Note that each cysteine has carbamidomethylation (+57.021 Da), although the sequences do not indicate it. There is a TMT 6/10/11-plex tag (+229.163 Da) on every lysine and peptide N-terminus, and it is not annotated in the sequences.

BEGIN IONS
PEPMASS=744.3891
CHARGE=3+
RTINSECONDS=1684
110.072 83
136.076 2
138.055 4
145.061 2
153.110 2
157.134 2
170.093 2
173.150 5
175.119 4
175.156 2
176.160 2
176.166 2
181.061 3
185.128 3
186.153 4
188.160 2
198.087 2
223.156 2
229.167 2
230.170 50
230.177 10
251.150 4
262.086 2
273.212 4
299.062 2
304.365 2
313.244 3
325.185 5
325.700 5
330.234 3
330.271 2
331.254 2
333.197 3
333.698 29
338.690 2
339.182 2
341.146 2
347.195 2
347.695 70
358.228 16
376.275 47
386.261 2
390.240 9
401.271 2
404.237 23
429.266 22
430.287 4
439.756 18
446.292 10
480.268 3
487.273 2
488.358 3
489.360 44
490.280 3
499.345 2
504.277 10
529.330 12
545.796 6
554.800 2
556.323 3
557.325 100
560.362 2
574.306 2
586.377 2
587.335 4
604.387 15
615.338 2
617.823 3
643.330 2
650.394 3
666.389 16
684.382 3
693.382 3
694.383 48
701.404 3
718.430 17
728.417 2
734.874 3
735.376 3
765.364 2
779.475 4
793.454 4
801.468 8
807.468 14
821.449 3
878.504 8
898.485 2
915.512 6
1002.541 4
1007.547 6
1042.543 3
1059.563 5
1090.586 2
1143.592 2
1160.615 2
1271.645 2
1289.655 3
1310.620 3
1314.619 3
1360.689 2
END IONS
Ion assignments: immonium H (110.072), internal GS (145.061), internal LA-CO (157.134), internal LA (185.128), internal HL-CO (223.156), tag ion (230.170), internal HL (251.150), internal NM(+15.99) (262.086), a(1) (330.234), b(4)-H2O++ (338.690), b(4)-NH3++ (339.182), b(4)++ (347.695), b(1) (358.228), y(1) (376.275), a(2) (401.271), b(5)++ (404.237), b(2) (429.266), b(6)++ (439.756), y(2) (489.360), b(7)++ (504.277), a(3) (529.330), b(8)-H2O++ (545.796), b(8)++ (554.800), b(3) (557.325), b(9)-H2O++ (574.306), y(3)-H2O (586.377), y(3) (604.387), b(10)-H2O++ (617.823), a(4) (666.389), b(4) (694.383), y(4)-NH3 (701.404), y(4) (718.430), a(5) (779.475), y(5)-CH4SO (801.468), b(5) (807.468), b(6) (878.504), y(6)-CH4SO (915.512), y(7)-CH4SO (1002.541), b(7) (1007.547), y(8)-CH4SO (1059.563), b(8)-H2O (1090.586), y(9)-CH4SO (1160.615), y(10)-CH4SO (1289.655), y(11)-CH4SO (1360.689)
Sequence: QAQHLAETGSNM(+15.99)NDLK
Est. probability: 0.99
Alternatives: none close
Modified residues: oxidation on M12 | Formula: C87[13C]8H157N25[15N]2O32S | Theoretical neutral mass: 2230.1418 Da | Precursor error: +1.7 ppm | Bond coverage: 12 of 15 | Protein's organism: Homo sapiens | Neutral mass: 2230.145 Da

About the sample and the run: Organism: Homo sapiens. Recorded for this sample: run type: fraction series; material: cells; fraction: 3. Peptides were produced with trypsin as the protease. Spectra were acquired by HCD fragmentation; the instrument was Q Exactive HF.